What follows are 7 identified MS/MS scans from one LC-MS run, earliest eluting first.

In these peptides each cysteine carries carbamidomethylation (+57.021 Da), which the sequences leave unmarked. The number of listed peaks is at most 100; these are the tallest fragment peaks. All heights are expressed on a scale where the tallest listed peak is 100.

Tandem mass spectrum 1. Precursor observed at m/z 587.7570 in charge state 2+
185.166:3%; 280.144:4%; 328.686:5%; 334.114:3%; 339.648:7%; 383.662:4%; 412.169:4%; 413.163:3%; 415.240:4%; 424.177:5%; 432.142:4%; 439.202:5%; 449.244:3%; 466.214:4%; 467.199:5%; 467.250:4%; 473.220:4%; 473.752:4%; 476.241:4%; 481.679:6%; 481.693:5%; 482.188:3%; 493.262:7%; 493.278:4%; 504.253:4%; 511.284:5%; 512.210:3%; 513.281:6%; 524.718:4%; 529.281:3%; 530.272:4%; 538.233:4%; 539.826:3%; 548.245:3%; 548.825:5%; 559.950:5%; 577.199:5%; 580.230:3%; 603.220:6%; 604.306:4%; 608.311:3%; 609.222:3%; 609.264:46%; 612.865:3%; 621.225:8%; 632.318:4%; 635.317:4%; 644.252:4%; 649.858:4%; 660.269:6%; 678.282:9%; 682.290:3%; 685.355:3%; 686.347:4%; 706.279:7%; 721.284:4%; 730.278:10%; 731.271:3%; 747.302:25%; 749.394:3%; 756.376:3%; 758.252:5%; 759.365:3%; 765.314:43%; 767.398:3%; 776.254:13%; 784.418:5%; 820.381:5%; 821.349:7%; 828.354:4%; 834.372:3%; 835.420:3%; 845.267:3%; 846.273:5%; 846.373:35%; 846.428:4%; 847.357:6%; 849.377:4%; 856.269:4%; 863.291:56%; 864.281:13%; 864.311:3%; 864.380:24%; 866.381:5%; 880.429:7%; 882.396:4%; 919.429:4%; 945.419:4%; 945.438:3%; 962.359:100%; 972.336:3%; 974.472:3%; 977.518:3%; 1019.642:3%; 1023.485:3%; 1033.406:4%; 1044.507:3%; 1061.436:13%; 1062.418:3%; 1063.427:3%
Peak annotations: 512.21: y4, 609.26: y5 +P, 776.25: y6 +S[Phospho], 863.29: y7 +S, 962.36: y8 +V, 481.68: y8^2+, 1061.44: y9 +V, 511.28: y5-98, 678.28: y6-98, 758.25: y6-18, 339.65: y6-98^2+, 765.31: y7-98, 846.27: y7-17, 864.38: y8-98, 548.25: b5-18, 185.17: a2
Sequences that fit:
* LVVSS[Phospho]PTS[Phospho]PK (prob. 0.85)
* LVVSS[Phospho]PT[Phospho]SPK (prob. 0.10)
Molecular formula: C45H81N11O21P2 | Precursor mass error: -7.6 ppm

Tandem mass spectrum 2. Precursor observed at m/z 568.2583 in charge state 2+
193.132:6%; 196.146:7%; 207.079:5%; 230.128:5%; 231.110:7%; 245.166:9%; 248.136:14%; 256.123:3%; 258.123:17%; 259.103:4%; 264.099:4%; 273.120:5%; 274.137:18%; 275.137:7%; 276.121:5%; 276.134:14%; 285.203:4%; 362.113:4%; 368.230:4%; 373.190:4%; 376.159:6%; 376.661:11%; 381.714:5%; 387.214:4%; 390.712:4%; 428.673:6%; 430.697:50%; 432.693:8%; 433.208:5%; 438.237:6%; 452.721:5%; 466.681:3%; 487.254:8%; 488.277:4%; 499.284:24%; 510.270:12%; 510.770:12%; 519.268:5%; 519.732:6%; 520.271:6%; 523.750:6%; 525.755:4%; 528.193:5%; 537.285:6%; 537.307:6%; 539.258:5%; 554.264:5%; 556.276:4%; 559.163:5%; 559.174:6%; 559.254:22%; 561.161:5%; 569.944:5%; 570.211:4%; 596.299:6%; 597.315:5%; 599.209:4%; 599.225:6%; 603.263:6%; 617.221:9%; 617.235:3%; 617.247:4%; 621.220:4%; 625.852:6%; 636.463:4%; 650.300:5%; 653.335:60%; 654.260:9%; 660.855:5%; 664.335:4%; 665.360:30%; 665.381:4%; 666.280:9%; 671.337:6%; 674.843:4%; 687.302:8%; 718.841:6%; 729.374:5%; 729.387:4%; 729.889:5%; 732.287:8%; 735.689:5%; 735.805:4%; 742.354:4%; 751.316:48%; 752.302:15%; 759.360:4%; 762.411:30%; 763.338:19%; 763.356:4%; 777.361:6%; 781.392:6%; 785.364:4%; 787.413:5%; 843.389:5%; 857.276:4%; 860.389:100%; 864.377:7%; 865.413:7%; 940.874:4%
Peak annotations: 499.28: y5, 666.28: y6 +S[Phospho], 763.34: y7 +P, 860.39: y8 +P, 430.70: y8^2+, 276.13: b2 +QF, 373.19: b3 +P, 665.36: y7-98, 762.41: y8-98, 381.71: y8-98^2+, 258.12: b2-18, 259.10: b2-17, 539.26: b5-98, 248.14: a2, 519.27: precursor-98^2+, 559.25: precursor-18^2+, 362.11: internal PPS[Phospho], 617.24: internal PPS[Phospho]PSA
Sequences that fit:
* QFPPS[Phospho]PSAPK (prob. 0.90)
Molecular formula: C49H75N12O17P | Precursor mass error: -7.9 ppm

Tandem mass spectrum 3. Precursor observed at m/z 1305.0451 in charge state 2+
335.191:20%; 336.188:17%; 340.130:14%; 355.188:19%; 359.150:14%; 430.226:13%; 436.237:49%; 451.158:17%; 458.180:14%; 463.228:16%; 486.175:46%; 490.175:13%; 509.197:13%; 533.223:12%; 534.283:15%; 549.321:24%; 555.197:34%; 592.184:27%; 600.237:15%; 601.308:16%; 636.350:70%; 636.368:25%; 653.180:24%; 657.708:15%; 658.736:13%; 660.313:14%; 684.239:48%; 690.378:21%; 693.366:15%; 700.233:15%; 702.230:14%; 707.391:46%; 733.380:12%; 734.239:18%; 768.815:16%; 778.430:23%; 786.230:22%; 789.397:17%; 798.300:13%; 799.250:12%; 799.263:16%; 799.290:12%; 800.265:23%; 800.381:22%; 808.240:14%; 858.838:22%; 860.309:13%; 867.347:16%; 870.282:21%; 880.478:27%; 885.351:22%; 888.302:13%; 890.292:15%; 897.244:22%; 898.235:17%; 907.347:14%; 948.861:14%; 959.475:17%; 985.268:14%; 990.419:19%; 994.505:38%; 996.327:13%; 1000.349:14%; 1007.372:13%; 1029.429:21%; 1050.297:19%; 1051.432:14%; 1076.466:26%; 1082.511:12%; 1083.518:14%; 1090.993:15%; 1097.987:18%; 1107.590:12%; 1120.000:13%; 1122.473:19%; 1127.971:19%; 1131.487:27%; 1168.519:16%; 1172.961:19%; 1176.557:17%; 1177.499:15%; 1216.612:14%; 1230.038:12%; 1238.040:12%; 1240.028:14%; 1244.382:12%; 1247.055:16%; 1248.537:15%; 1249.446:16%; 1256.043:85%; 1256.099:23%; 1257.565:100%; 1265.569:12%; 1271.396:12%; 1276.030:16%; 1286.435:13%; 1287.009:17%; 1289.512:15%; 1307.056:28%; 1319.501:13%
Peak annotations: 335.19: y3 +STK, 436.24: y4 +T, 549.32: y5 +L, 636.35: y6 +S, 707.39: y7 +A, 778.43: y8 +A, 994.51: y10 +DT, 1107.59: y11 +L, 486.18: b4, 653.18: b5 +S[Phospho], 897.24: b7 +ED, 657.71: b12^2+, 1122.47: y22-17^2+, 555.20: b5-98, 684.24: b6-98, 799.26: b7-98, 799.29: b15-18^2+, 867.35: b17-98^2+, 458.18: a4, 1256.04: precursor-98^2+
Sequences that fit:
* CSTHS[Phospho]EDSTGTATSLDTAASLTSTK (prob. 0.90)
Molecular formula: C99H166N29O49PS | Precursor mass error: -3.5 ppm

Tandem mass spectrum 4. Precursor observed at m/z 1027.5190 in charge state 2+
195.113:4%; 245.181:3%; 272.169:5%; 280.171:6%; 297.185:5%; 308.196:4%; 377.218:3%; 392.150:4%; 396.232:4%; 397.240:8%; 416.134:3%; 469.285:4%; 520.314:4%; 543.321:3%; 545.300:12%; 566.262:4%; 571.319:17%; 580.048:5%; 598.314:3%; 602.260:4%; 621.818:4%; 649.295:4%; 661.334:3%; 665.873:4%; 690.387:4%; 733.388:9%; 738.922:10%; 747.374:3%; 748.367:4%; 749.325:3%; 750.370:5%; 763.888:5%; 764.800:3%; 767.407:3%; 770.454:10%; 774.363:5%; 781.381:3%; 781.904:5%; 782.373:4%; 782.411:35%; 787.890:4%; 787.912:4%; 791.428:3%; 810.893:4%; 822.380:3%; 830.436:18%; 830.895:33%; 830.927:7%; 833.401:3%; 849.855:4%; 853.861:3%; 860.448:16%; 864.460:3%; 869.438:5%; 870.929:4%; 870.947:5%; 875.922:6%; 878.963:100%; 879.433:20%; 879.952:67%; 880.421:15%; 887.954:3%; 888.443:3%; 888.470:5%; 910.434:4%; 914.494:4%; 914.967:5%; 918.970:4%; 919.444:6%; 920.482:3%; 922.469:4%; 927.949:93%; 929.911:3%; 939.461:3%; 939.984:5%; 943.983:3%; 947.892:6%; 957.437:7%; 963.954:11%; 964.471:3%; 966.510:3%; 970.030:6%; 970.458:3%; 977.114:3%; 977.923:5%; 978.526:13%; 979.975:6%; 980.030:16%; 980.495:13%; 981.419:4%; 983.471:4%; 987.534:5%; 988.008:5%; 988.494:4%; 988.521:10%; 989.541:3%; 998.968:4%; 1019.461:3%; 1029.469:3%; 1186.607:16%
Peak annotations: 272.17: y2 +PR, 545.30: y5 +VSS, 747.37: y7 +SD, 860.45: y8 +L, 988.49: y9 +Q, 1186.61: y11 +PT, 782.37: y14^2+ +PIS[Phospho], 830.90: y15^2+ +P, 879.43: y16^2+ +P, 927.95: y17^2+ +P, 733.39: y14-98^2+, 781.90: y15-98^2+, 822.38: y15-17^2+, 830.44: y16-98^2+, 870.93: y16-17^2+, 878.96: y17-98^2+, 919.44: y17-17^2+, 914.49: y18-98^2+, 280.17: b3-17, 377.22: b4-17, 571.32: b6-17, 770.45: b8-98, 978.53: precursor-98^2+, 195.11: internal PP, 308.20: internal PPI
Sequences that fit:
* KAPPPPIS[Phospho]PTQLSDVSSPR (prob. 0.99)
Molecular formula: C87H145N24O31P | Precursor mass error: -0.5 ppm

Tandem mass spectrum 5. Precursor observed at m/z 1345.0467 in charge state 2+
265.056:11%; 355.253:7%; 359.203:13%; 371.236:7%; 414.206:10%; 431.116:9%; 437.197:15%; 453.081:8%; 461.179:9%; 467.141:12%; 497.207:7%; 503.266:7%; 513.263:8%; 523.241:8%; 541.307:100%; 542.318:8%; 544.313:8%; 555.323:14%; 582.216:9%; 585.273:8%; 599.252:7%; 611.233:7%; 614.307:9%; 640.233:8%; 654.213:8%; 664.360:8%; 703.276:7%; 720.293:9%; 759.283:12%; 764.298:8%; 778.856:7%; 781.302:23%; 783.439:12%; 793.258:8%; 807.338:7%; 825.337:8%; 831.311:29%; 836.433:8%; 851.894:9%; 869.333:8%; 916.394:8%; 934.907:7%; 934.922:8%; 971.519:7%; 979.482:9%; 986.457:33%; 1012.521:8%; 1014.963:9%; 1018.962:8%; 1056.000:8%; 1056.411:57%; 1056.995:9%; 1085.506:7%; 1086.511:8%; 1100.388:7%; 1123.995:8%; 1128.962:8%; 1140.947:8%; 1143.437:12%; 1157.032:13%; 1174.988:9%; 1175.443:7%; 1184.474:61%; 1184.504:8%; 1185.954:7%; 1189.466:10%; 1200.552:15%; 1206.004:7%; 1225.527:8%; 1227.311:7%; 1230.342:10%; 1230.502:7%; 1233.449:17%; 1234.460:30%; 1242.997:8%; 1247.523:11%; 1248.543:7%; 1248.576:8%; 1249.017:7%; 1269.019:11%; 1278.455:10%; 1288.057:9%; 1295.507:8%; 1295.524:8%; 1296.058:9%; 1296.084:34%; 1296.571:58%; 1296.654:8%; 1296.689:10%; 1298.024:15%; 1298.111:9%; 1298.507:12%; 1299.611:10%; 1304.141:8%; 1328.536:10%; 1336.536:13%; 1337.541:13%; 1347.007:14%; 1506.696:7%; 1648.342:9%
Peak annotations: 541.31: y5, 986.46: y9, 1085.51: y10 +V, 1200.55: y11 +D, 1299.61: y12 +V, 1018.96: y18^2+, 1206.00: y22^2+, 781.30: b7, 1056.00: y20-98^2+, 1157.03: y22-98^2+, 1249.02: b23-18^2+, 1296.08: precursor-98^2+, 1336.54: precursor-17^2+, 1086.51: y10 isotope
Sequences that fit:
* YDSDGDKS[Phospho]DDLVVDVSNEDPATPR (prob. 0.90)
Molecular formula: C107H166N29O50P | Precursor mass error: -10.7 ppm

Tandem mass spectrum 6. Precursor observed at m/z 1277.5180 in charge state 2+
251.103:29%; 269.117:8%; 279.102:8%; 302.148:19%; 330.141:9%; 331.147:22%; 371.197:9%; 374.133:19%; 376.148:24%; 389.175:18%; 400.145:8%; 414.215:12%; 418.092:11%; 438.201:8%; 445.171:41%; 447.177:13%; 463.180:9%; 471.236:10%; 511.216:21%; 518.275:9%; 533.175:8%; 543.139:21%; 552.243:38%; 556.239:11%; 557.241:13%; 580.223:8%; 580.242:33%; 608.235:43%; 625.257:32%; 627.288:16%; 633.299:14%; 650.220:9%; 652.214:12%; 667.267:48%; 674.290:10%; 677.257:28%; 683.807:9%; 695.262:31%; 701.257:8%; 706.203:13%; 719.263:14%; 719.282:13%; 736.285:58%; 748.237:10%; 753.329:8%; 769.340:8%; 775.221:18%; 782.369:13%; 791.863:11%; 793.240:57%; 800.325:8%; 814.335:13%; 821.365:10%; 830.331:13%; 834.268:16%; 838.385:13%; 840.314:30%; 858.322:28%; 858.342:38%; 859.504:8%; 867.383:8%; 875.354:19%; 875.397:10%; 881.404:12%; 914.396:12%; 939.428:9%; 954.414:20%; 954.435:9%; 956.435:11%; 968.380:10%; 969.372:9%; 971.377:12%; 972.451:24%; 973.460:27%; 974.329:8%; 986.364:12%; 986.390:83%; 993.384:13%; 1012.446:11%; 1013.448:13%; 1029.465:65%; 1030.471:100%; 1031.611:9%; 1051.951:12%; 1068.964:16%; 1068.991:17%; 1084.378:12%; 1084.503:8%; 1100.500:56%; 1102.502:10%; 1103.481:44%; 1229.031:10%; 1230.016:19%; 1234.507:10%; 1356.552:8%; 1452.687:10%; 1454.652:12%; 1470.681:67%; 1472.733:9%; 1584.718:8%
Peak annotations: 371.20: y3 +HSK, 518.28: y4 +F, 633.30: y5 +D, 875.40: y7 +NQ, 972.45: y8 +P, 1029.47: y9 +G, 1100.50: y10 +A, 1470.68: y13 +PCL, 881.40: y15^2+ +YQ, 1068.96: y18^2+ +PYD, 251.10: b2 +SY, 793.24: b6, 1084.38: b8 +YQ, 954.44: y8-18, 1012.45: y9-17, 1452.69: y13-18, 1103.48: y19-98^2+, 580.24: b5-98, 695.26: b6-98, 775.22: b6-18, 858.32: b7-98, 986.39: b8-98, 1356.55: b11-98, 376.15: internal PYD, 667.27: internal PYDYQ, 973.46: y8 isotope, 1013.45: y9-17 isotope
Sequences that fit:
* SYS[Phospho]PYDYQPCLAGPNQDFHSK (prob. 0.95)
Molecular formula: C110H153N28O39PS | Precursor mass error: -3.7 ppm

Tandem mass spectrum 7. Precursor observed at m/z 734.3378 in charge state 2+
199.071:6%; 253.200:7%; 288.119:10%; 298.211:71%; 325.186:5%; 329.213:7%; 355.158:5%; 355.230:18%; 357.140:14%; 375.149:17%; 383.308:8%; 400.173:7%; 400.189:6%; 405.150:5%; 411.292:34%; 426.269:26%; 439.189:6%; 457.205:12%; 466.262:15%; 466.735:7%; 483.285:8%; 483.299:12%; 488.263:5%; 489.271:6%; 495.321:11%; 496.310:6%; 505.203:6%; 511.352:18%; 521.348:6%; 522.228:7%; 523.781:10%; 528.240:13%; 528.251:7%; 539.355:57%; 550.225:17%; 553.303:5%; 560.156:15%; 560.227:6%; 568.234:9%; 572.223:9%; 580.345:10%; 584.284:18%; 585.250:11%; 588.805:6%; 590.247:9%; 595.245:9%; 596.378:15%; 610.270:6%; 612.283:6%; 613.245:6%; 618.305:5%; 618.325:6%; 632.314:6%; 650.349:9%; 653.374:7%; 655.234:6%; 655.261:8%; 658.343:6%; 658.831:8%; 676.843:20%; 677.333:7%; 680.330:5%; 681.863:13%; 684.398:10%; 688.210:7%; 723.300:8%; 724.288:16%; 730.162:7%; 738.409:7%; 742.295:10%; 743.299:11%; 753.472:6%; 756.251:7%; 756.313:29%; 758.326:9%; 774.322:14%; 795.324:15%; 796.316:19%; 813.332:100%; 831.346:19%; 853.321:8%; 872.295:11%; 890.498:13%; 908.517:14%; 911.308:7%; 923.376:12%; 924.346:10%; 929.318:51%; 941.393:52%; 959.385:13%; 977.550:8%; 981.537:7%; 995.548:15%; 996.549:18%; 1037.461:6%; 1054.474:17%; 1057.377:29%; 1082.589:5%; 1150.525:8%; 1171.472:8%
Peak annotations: 560.16: y5, 688.21: y6 +Q, 872.30: y8 +PS, 929.32: y9 +G, 1057.38: y10 +Q, 298.21: b3 +ALL, 411.29: b4 +L, 539.36: b5 +Q, 596.38: b6 +G, 908.52: b9 +PSQ, 995.55: b10 +S, 1082.59: b11 +S, 288.12: y3-98, 375.15: y4-98, 590.25: y6-98, 774.32: y8-98, 831.35: y9-98, 911.31: y9-18, 959.39: y10-98, 521.35: b5-18, 890.50: b9-18, 977.55: b10-18, 355.23: internal LLQ, 996.55: b10 isotope
Sequences that fit:
* ALLLQGPSQSSS[Phospho]EA (prob. 0.85)
* ALLLQGPSQSS[Phospho]SEA (prob. 0.15)
Molecular formula: C58H99N16O26P | Precursor mass error: -3.0 ppm

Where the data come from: The specimen is from Homo sapiens. The sample was digested using trypsin. MS used: autoflex.